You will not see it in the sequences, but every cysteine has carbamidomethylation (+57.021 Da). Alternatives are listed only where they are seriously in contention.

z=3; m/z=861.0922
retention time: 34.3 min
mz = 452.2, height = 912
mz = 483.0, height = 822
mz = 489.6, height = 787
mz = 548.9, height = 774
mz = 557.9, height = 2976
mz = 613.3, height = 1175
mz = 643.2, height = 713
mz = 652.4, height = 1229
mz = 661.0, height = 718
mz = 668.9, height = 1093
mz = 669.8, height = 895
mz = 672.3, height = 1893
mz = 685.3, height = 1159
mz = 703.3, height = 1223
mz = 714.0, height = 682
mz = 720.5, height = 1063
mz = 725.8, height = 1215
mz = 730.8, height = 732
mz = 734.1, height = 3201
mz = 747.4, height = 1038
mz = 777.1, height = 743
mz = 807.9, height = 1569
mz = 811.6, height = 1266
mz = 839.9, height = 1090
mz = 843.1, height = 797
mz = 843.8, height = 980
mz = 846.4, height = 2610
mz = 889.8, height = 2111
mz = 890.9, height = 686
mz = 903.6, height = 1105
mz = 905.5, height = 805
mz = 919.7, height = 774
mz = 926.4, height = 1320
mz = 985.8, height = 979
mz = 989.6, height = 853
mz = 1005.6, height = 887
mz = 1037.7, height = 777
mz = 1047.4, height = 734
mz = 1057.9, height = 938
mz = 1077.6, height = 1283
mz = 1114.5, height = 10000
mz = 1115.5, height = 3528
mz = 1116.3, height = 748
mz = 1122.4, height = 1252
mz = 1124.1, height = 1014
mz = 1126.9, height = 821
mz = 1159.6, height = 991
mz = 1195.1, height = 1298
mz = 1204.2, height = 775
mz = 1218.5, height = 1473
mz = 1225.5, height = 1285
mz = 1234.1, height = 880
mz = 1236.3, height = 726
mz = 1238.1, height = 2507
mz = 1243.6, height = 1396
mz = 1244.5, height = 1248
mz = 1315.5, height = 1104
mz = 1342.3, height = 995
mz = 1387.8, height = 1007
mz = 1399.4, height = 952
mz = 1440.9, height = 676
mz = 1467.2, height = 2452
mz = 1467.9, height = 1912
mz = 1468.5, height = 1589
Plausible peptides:
#1 NNKVSYAIFSDVEPNPTTDTVNR, 0.99
Monoisotopic mass: 2580.2456 Da
Precursor error: +3.5 ppm
Explained intensity: 40%
Backbone bonds with an ion: 9 of 22
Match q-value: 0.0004
Protein match: Aldehyde-alcohol dehydrogenase (C8U37_1337, A0A2T5I843)
Residues: 514-536
Order not shown by the fragments: N2-I8, F9-D11, P14-N15, P16-T18, T20-N22
Peaks accounted for:
mz = 452.2, height = 912, ion = y8²⁺
mz = 483.0, height = 822, ion = ?
mz = 489.6, height = 787, ion = ?
mz = 548.9, height = 774, ion = ?
mz = 557.9, height = 2976, ion = y10²⁺
mz = 613.3, height = 1175, ion = ?
mz = 643.2, height = 713, ion = ?
mz = 652.4, height = 1229, ion = ?
mz = 661.0, height = 718, ion = b12-H2O²⁺
mz = 668.9, height = 1093, ion = ?
mz = 669.8, height = 895, ion = ?
mz = 672.3, height = 1893, ion = y12²⁺
mz = 685.3, height = 1159, ion = ?
mz = 703.3, height = 1223, ion = ?
mz = 714.0, height = 682, ion = ?
mz = 720.5, height = 1063, ion = y13-H2O²⁺
mz = 725.8, height = 1215, ion = ?
mz = 730.8, height = 732, ion = ?
mz = 734.1, height = 3201, ion = b13²⁺
mz = 747.4, height = 1038, ion = ?
mz = 777.1, height = 743, ion = ?
mz = 807.9, height = 1569, ion = ?
mz = 811.6, height = 1266, ion = ?
mz = 839.9, height = 1090, ion = b15²⁺
mz = 843.1, height = 797, ion = ?
mz = 843.8, height = 980, ion = ?
mz = 846.4, height = 2610, ion = y15²⁺
mz = 889.8, height = 2111, ion = ?
mz = 890.9, height = 686, ion = ?
mz = 903.6, height = 1105, ion = ?
mz = 905.5, height = 805, ion = ?
mz = 919.7, height = 774, ion = ?
mz = 926.4, height = 1320, ion = ?
mz = 985.8, height = 979, ion = ?
mz = 989.6, height = 853, ion = b18²⁺
mz = 1005.6, height = 887, ion = ?
mz = 1037.7, height = 777, ion = ?
mz = 1047.4, height = 734, ion = b19²⁺
mz = 1057.9, height = 938, ion = ?
mz = 1077.6, height = 1283, ion = ?
mz = 1114.5, height = 10000, ion = y10
mz = 1115.5, height = 3528, ion = y10 M+1
mz = 1116.3, height = 748, ion = ?
mz = 1122.4, height = 1252, ion = ?
mz = 1124.1, height = 1014, ion = ?
mz = 1126.9, height = 821, ion = ?
mz = 1159.6, height = 991, ion = ?
mz = 1195.1, height = 1298, ion = b22-H2O²⁺
mz = 1204.2, height = 775, ion = b22²⁺
mz = 1218.5, height = 1473, ion = ?
mz = 1225.5, height = 1285, ion = ?
mz = 1234.1, height = 880, ion = y22²⁺
mz = 1236.3, height = 726, ion = ?
mz = 1238.1, height = 2507, ion = ?
mz = 1243.6, height = 1396, ion = y11
mz = 1244.5, height = 1248, ion = y11 M+1
mz = 1315.5, height = 1104, ion = ?
mz = 1342.3, height = 995, ion = ?
mz = 1387.8, height = 1007, ion = ?
mz = 1399.4, height = 952, ion = ?
mz = 1440.9, height = 676, ion = ?
mz = 1467.2, height = 2452, ion = ?
mz = 1467.9, height = 1912, ion = ?
mz = 1468.5, height = 1589, ion = ?

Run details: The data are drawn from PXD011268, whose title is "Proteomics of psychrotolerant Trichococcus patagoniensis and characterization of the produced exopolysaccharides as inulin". Derived from Trichococcus patagoniensis. Sample conditions: strain: DSM 18806T; material: cells; treatment: growth at 30 °C; extract: French press lysate, in-gel tryptic digest; fraction: gel slice c. The enzyme used for digestion was trypsin. Instrument: LTQ Orbitrap (fragmentation by CID). Expect fragment mass errors of up to 0.5 m/z.